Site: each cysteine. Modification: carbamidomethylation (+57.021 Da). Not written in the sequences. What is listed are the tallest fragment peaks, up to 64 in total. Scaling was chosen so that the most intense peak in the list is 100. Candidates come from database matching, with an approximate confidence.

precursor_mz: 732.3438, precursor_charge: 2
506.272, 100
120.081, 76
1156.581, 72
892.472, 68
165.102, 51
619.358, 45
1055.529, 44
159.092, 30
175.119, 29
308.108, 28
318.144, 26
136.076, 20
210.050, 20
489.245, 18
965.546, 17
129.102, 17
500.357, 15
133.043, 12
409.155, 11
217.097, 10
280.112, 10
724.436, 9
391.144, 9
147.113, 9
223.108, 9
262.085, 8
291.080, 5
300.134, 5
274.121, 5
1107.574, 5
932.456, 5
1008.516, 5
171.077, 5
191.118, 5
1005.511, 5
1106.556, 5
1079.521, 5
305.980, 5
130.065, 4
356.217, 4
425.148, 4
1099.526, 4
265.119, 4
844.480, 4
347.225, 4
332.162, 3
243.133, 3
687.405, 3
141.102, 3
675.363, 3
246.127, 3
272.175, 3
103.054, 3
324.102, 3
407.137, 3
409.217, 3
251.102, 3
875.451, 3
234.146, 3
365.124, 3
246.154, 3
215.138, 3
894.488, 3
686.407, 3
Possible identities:
  FCTYCIIPYAR (very high)
Mods: only the fixed ones; Calculated monoisotopic mass: 1462.6737 Da; Precursor error: -0.5 ppm; Matched intensity: 64%; Cleavages seen: 8 of 10; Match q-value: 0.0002; Precursor neutral mass: 1462.673 Da
Fragment annotation: 120.081 imm(F), 133.043 imm(C(cam)), 136.076 imm(Y), 175.119 y1, 246.127 int CI-CO, 246.154 y2, 262.085 int CT, 265.119 int TY, 274.121 int CI, 280.112 a2, 308.108 b2, 324.102 int YC, 332.162 int PYA, 391.144 b3-H2O, 407.137 int CTY-H2O, 409.155 b3, 409.217 y3, 425.148 int CTY, 489.245 y4-NH3, 506.272 y4, 619.358 y5, 875.451 y7-NH3, 892.472 y7, 1055.529 y8, 1156.581 y9

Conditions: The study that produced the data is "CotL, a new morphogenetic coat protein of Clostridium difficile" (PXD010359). The specimen is from Clostridioides difficile 630. Sample details: strain: 630; material: spores; extract: total spore proteins, urea 8 M. Proteins were digested with trypsin. MS instrument: Q Exactive HF | fragmentation: HCD.